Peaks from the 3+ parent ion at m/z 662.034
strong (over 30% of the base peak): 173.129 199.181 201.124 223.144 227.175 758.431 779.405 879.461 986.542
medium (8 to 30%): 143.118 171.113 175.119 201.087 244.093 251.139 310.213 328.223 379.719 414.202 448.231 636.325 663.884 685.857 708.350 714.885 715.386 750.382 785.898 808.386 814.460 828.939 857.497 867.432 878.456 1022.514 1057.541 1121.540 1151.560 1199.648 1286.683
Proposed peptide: IITVEAASNVEVPNFRPK
Certainty: high
Calculated monoisotopic mass: 1983.0789 Da | Bonds covered: 9 of 17 | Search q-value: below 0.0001 | Protein match: Unconventional myosin ID (Myo31DF, Q23978) | Location: 980-997 | Species: Drosophila melanogaster | Observed mass: 1983.080 Da
Fragment annotation:
758.43: y(6)
379.72: y(6)++
857.50: y(7) +V
986.54: y(8) +E
1199.65: y(10) +NV
1286.68: y(11) +S
714.89: y(13)++ +AA
779.41: y(14)++ +E
828.94: y(15)++ +V
879.46: y(16)++ +T
227.18: b(2) +II
328.22: b(3) +T
310.21: b(3)-H2O
199.18: a(2)
201.09: internal-EA
715.39: y(13)++ isotope
Probably mixed in: SIDQGLM[Oxidation]LSWR, 2+, precursor 661.33. Ions: y(1) 175.12, b(2) 201.12, y(3) 448.23, y(5) 708.35, y(7) 878.46, y(9) 1121.54

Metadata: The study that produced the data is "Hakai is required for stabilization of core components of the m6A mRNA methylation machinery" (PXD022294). Derived from Drosophila melanogaster. Sample conditions: strain: S2R+; material: cells; genotype: control knockdown (lacZ dsRNA). Protein digestion was performed with trypsin. The instrument in this experiment was Q Exactive Plus; ions were fragmented by HCD.